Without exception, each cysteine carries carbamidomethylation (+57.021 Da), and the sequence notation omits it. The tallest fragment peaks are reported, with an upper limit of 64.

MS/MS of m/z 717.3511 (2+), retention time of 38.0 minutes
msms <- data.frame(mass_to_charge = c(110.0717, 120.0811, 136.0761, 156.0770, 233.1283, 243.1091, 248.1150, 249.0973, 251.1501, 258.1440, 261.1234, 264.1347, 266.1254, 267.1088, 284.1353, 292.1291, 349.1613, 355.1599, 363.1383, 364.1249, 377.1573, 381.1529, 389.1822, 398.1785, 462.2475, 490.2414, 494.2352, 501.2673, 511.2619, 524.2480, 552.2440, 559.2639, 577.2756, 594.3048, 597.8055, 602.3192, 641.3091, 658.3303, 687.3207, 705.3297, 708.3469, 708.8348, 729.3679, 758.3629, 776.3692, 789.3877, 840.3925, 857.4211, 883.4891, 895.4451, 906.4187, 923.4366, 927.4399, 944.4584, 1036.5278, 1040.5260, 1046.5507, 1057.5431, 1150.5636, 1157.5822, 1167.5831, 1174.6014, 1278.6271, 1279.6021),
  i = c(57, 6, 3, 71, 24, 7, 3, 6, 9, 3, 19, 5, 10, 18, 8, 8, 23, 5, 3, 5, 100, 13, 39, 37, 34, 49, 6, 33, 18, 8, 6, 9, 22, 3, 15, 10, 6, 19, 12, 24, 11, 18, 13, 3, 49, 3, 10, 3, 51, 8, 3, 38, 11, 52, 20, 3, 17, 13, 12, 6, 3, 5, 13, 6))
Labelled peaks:
110.0717,immonium H
120.0811,immonium F
156.0770,y1+
243.1091,int(NQ)
251.1501,int(HL)
266.1254,y2-H2O+
267.1088,y2-NH3+
284.1353,y2+
349.1613,a3+
377.1573,b3+
381.1529,y3-NH3+
398.1785,y3+
462.2475,a4+
490.2414,b4+
494.2352,y4-NH3+
511.2619,y4+
559.2639,b5-H2O+
577.2756,b5+
597.8055,y10++
641.3091,y5-NH3+
658.3303,y5+
687.3207,b6-H2O+
705.3297,b6+
708.3469,prec-H2O++
708.8348,prec-NH3++
729.3679,y6+
758.3629,b7-H2O+
776.3692,b7+
840.3925,y7-NH3+
857.4211,y7+
895.4451,a8+
906.4187,b8-NH3+
923.4366,b8+
927.4399,y8-NH3+
944.4584,y8+
1036.5278,b9+
1040.5260,y9-NH3+
1057.5431,y9+
1150.5636,b10+
1278.6271,b11+
Sequences that fit: {"[Gln->pyro-Glu]-QQHLSQAFINQH": "99%"}
Modified residues: cyclisation to pyroglutamate on the N-terminus; Molecular formula: C63H92N20O19; Precursor mass error: +2.0 ppm; Matched intensity: 76%; Protein match: Zinc finger CCCH domain-containing protein 8 (ZC3H8, Q8N5P1); Protein's organism: Homo sapiens; Observed mass: 1432.688 Da; Order taken from the database: Q1-Q2

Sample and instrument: The sample originates from Homo sapiens. Fragmentation used: HCD.